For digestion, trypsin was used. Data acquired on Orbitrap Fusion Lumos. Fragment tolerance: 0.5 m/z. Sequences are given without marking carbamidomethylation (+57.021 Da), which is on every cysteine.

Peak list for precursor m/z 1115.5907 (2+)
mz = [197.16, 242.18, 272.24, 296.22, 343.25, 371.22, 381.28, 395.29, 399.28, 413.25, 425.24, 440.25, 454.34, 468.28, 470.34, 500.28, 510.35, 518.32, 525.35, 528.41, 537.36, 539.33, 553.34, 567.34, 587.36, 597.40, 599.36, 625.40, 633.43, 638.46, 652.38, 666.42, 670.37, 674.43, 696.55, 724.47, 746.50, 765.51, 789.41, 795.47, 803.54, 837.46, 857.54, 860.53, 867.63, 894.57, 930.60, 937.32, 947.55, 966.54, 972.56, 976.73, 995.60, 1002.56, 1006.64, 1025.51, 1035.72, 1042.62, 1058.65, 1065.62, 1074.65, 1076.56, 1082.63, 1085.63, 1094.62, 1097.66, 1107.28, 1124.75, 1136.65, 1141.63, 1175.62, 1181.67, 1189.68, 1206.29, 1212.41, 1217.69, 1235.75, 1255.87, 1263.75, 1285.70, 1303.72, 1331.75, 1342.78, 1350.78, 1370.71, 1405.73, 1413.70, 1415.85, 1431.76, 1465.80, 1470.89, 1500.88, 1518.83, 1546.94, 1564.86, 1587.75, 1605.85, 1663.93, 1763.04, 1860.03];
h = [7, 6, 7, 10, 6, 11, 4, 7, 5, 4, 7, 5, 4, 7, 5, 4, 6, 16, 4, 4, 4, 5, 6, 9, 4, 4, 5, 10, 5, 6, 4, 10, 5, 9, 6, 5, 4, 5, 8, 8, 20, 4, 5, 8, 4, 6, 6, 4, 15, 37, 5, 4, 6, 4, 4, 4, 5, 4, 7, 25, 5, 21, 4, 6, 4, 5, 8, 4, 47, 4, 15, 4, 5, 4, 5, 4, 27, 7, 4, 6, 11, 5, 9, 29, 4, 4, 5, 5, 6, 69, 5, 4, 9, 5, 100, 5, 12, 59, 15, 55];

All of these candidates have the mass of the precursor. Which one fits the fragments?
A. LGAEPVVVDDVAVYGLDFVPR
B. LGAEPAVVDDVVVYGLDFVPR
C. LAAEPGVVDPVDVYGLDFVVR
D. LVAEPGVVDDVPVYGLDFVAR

A, namely LGAEPVVVDDVAVYGLDFVPR. Matched b and y fragment ions: 25 for A, 17 for B, 3 for C and 15 for D.

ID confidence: near certain
Annotation:
| m/z | ion |
|---|---|
| 272.24 | y2 |
| 518.32 | y4 |
| 633.43 | y5 |
| 746.50 | y6 |
| 803.54 | y7 |
| 966.54 | y8 |
| 1065.62 | y9 |
| 1136.65 | y10 |
| 1235.75 | y11 |
| 1350.78 | y12 |
| 1465.80 | y13 |
| 1564.86 | y14 |
| 1663.93 | y15 |
| 1763.04 | y16 |
| 1860.03 | y17 |
| 242.18 | b3 |
| 468.28 | b5 |
| 567.34 | b6 |
| 666.42 | b7 |
| 765.51 | b8 |
| 995.60 | b10 |
| 1094.62 | b11 |
| 500.28 | y4-H2O |
| 1217.69 | y11-H2O |
| 1076.56 | b11-H2O |
| 343.25 | a4 |
| 440.25 | a5 |
| 539.33 | a6 |
| 638.46 | a7 |
| 371.22 | b4 or y3 |